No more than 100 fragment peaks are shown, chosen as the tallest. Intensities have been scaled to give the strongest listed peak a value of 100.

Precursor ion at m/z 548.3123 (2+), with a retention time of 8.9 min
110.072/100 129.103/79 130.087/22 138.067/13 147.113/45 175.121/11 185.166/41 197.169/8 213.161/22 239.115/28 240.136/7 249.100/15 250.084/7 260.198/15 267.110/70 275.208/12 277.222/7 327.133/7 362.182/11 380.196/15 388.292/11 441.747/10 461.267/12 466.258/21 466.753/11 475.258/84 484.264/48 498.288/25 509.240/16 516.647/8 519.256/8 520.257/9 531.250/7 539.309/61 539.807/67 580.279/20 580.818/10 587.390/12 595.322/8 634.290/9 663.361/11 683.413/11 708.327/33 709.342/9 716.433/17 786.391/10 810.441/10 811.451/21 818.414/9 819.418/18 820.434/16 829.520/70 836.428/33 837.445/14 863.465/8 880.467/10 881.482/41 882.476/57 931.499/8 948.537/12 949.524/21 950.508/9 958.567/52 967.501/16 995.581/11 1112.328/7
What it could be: {"HEIEAQKLK": "99%"}
Modifications: none; Elemental formula: C48H82N14O15; Share of listed intensity explained: 62%; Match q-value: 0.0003; Neutral mass: 1094.610 Da; Order not fixed by the main ion series: none
Matched peaks: immonium H 110.072, y1-H2O 129.103, y1-NH3 130.087, y1 147.113, a2 239.115, b2-H2O 249.100, y2 260.198, b2 267.110, b3-H2O 362.182, b3 380.196, y3 388.292, b8-H2O^2 466.258, b8-NH3^2 466.753, b8^2 475.258, b4 509.240, precursor-H2O^2 539.309, precursor-NH3^2 539.807, b5 580.279, y5 587.390, b6 708.327, y6 716.433, b7-H2O 818.414, y7 829.520, b7 836.428, b8-H2O 931.499, b8 949.524, y8 958.567

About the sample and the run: The sample: material: cells; genotype: wild type; treatment: electron donor: ethanol; dose: 20 mM; medium: sulfate basal medium with cobalt and vitamin B12; time: mid-exponential phase. The sample was digested using trypsin. Instrument: Orbitrap Exploris 480; fragmentation: HCD.